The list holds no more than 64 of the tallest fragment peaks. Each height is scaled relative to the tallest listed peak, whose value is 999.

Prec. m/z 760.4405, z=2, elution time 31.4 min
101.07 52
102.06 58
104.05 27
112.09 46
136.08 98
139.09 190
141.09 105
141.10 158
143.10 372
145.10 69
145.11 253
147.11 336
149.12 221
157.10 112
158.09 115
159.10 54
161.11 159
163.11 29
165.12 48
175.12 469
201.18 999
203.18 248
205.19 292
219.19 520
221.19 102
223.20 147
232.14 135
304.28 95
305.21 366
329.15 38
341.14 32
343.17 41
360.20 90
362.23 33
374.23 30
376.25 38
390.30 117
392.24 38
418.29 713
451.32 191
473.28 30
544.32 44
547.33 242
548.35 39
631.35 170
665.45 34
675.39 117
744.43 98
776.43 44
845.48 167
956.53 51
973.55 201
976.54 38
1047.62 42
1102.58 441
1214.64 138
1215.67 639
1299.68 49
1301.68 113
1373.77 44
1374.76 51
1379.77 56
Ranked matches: {"[iTRAQ8plex]-LEQTLSALQGR": "confident, 99%"}
Error: -0.5 ppm; Share of listed intensity explained: 35%; Bonds covered: 10 of 10
Peak labels: y1 = 175.12; y2 = 232.14; y3 = 360.20; y4 = 473.28; y5 = 544.32; y6 = 631.35; y7 = 744.43; y8 = 845.48; y9 = 973.55; y10 = 1102.58; b1 = 418.29; b2 = 547.33; b3 = 675.39; b4 = 776.43; b6 = 976.54; b7 = 1047.62; y1-NH3 = 158.09; y3-NH3 = 343.17; y9-NH3 = 956.53; a1 = 390.30; immonium Q = 101.07; immonium E = 102.06; immonium R-NH3 = 112.09

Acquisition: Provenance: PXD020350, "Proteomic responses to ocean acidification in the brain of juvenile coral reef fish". Origin (species): Acanthochromis polyacanthus. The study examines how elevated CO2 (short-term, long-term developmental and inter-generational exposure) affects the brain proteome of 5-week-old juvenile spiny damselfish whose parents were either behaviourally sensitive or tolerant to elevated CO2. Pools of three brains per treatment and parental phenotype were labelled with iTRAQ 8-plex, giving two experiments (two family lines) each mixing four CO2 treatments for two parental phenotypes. Recorded for this sample: material: whole brain; time: juvenile, 5 weeks old; extract: protein, tryptic peptides, SCX fractionated; mixed channels: control and elevated CO2 (short-term, long-term, inter-generational) for sensitive and tolerant parental phenotypes. Protease used: trypsin. Instrument for these spectra: Q Exactive HF.